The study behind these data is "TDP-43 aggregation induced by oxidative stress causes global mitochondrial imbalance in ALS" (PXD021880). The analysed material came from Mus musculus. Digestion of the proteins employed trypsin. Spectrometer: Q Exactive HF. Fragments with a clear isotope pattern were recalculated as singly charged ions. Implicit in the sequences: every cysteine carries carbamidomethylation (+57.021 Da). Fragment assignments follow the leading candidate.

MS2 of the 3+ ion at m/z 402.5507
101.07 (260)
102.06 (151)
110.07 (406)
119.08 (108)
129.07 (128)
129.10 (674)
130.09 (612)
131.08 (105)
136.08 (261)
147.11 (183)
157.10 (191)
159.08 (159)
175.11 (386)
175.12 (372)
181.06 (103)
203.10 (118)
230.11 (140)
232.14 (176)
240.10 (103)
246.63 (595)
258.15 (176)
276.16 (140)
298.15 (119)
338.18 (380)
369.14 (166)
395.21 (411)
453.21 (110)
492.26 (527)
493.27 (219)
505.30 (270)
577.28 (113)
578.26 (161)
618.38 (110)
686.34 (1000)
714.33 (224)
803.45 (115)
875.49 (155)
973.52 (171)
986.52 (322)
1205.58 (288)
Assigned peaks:
147.11,y(1) +K
276.16,y(2) +E
505.30,y(4) +TK
618.38,y(5) +L
875.49,y(7) +EQ
203.10,b(2) +TT
129.10,y(1)-H2O
130.09,y(1)-NH3
258.15,y(2)-H2O
986.52,y(8)-NH3
493.27,y(8)-H2O^2
175.11,a(2)
101.07,immonium Q
102.06,immonium E
Candidate peptides: {"TTQEQLTKEK": "99%"}
Modifications: none; Formula: C50H88N14O20; Theoretical neutral mass: 1204.6299 Da; Precursor mass error: +0.3 ppm; Matched intensity: 36%; Backbone bonds with an ion: 6 of 9; Source protein: Ribosome-binding protein 1 (Rrbp1, Q99PL5); Residues: 1571-1580; Observed mass: 1204.630 Da